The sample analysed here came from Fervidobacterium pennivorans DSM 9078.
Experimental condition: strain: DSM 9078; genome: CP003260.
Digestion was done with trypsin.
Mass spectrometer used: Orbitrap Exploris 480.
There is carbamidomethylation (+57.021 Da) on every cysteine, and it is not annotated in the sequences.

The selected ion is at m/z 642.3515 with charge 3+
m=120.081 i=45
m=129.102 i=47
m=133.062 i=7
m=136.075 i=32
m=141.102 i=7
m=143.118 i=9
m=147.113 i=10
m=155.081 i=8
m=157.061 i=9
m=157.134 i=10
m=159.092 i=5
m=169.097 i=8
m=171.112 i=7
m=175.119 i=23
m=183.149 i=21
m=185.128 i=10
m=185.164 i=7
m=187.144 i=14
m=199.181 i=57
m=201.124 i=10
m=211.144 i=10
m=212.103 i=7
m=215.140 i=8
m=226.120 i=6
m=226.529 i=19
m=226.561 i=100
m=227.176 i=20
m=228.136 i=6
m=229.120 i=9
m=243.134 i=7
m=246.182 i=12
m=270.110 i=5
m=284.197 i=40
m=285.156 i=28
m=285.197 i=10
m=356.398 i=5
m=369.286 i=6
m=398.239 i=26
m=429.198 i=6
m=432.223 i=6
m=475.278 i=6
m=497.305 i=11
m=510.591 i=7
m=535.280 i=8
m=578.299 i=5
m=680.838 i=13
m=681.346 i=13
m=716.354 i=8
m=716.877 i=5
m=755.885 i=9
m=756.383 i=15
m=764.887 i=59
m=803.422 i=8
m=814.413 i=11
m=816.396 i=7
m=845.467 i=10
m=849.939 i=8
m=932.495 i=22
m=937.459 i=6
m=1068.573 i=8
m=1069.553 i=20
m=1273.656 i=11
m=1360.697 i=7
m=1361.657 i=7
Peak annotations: y1+ 175.119, y7+ 845.467, y8+ 932.495, y9+ 1069.553, y9++ 535.280, y11+ 1273.656, y12++ 680.838, y13++ 716.354, y14++ 764.887, y16++ 849.939, b2+ 227.176, b3+ 284.197, y14-H2O++ 755.885, y14-NH3++ 756.383, a2+ 199.181, immonium F 120.081, immonium W 159.092, y12++ isotope 681.346
Peptide: IIGLPASGFHSNGWSLIR
Conf.: firm
Lower-ranked matches: nothing close
Molecular formula: C89H137N25O23; Error: +0.4 ppm; Matched intensity: 40%; Backbone bonds with an ion: 10 of 17; Protein's organism: Fervidobacterium pennivorans; Residues whose order the peaks leave open: G8-F9, N12-I17